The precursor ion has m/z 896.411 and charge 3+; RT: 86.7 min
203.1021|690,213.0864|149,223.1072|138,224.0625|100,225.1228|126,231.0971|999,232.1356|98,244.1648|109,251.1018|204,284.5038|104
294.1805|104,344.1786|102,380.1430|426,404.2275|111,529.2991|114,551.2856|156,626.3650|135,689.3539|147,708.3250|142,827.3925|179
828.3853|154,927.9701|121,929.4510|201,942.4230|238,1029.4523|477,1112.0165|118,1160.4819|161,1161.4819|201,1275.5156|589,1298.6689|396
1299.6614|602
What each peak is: 294.1805: y(2) +FK | 551.2856: y(4) +EQ | 827.3925: y(6) +FE | 942.4230: y(7) +D | 1029.4523: y(8) +S | 1160.4819: y(9) +M | 1275.5156: y(10) +D | 231.0971: b(2) +TE | 344.1786: b(3) +L | 929.4510: b(8) | 1299.6614: b(11) +LQE | 404.2275: y(3)-H2O | 213.0864: b(2)-H2O | 203.1021: a(2) | 1161.4819: y(9) isotope
Plausible peptides: {"TELNDEKVLQELDMSDFEEQFK": "highly likely"}
Mods: none | Monoisotopic mass: 2686.2320 Da | Bond coverage: 11 of 21 | Source protein: Formin-like protein 1 (FMNL1, O95466) | Neutral mass: 2686.211 Da

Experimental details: Sample from Homo sapiens. Conditions of this sample: clinical group: rheumatoid arthritis; material: CD19+ B cells; method: LC-MS/MS Q Exactive. Precursors were fragmented using HCD.